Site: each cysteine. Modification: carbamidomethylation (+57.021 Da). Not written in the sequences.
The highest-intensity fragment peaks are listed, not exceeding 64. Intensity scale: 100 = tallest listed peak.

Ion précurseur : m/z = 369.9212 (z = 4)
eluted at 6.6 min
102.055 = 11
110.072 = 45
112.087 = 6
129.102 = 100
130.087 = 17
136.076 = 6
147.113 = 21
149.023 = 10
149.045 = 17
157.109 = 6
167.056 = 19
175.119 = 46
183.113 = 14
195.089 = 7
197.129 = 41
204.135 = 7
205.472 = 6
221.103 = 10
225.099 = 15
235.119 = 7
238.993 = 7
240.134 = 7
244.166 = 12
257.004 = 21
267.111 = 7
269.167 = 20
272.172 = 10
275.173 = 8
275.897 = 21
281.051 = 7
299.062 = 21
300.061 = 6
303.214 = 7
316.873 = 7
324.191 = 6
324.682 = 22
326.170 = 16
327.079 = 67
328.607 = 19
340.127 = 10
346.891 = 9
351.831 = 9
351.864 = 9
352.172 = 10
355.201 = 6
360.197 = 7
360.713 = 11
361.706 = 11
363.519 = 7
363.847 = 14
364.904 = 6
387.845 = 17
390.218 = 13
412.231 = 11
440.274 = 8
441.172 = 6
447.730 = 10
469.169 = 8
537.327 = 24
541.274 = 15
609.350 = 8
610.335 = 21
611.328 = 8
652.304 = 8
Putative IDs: {"HSDENDGGQPHKR": "firm, 99%"}
Elemental formula: C58H89N23O23 | Theoretical neutral mass: 1475.6502 Da | Share of listed intensity explained: 28% | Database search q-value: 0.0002 | Observed mass: 1475.656 Da
Marked peaks: 175.119: y_1, 110.072: imm H, 537.327: y_4, 324.682: y_5-NH3++, 269.167: y_4++, 225.099: b_2, 390.218: y_7++, 361.706: y_6++, 102.055: imm E, 340.127: b_3, 447.730: y_8++, 440.274: y_3, 469.169: b_4, 303.214: y_2, 112.087: imm R-NH3, 441.172: a_4, 157.109: y_1-H2O

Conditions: This one is from Homo sapiens. The sample: material: anti-Flag immunoprecipitate from whole-cell lysate; extract: Flag affinity pull-down, SDS-PAGE gel bands. Digested with trypsin. The measurements used Q Exactive HF as the mass spectrometer and HCD for fragmentation.